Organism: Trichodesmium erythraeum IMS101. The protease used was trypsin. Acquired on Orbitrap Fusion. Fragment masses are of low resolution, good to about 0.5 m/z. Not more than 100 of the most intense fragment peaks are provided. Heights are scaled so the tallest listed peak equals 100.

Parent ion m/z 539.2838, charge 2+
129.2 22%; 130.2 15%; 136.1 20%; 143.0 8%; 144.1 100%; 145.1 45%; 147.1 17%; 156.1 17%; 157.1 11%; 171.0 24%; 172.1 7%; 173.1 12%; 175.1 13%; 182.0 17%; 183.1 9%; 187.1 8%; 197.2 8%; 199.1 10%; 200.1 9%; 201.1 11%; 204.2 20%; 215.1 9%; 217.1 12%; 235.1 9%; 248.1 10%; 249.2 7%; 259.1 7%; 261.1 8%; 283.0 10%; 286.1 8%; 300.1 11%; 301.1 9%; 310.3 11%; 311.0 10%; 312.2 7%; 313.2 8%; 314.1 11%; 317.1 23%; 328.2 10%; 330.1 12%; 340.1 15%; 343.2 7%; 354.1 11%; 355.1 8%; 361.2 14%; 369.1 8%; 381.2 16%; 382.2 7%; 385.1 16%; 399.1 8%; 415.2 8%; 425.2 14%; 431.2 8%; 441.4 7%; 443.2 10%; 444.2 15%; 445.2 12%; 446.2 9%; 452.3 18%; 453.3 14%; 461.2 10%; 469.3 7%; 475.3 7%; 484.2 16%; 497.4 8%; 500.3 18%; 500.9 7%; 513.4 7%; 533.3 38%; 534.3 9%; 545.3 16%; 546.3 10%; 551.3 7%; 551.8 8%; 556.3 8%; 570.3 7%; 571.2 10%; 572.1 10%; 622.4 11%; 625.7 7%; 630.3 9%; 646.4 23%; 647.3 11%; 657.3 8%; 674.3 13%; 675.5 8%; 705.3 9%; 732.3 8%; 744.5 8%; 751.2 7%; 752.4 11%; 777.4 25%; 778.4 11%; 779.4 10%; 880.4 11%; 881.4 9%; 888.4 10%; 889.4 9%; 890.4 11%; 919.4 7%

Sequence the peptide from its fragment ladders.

Charge 2+ and m/z 539.2838 put the neutral mass of the precursor at 1076.553 Da.

y-ion series, C-terminus onward, starting at 19.018 (water plus a proton):
y1 147.1: +128.1 = K/Q
y2 204.2: +57.1 = G
y3 317.1: +112.9 = L/I
y4 446.2: +129.1 = E
y5 533.3: +87.1 = S
y6 646.4: +113.1 = L/I
y7 777.4: +131.0 = M
Interval from the last y ion to the full peptide (MH+): 300.2 = a gap that could be H + Y, or N + W

b ladder from the N-terminus, baseline proton = 1.007:
b2 173.1: +172.1 = a gap that could be A + T, or D + G
b3 301.1: +128.0 = K/Q
b5 545.3: +244.2 = a gap that could be D + E, or F + P, or L/I + M, or M(+15.99) + P

Putting the steps together: {172.1}(K/Q)MLSELG(K/Q). This is not a full sequence. L stands for leucine or isoleucine, which have the same mass.

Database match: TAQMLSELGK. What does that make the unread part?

172.1: TA, 172.085 by calculation
Peptide mass: 1076.554 Da (calculated).

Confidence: 99%
Peaks accounted for: 147.1 (y(1)), 173.1 (b(2)), 187.1 (y(2)-NH3), 204.2 (y(2)), 283.0 (b(3)-H2O), 301.1 (b(3)), 317.1 (y(3)), 415.2 (b(4)-NH3), 446.2 (y(4)), 533.3 (y(5)), 534.3 (y(5) M+1), 545.3 (b(5)), 646.4 (y(6)), 647.3 (y(6) M+1), 777.4 (y(7)), 778.4 (y(7) M+1), 888.4 (y(8)-NH3)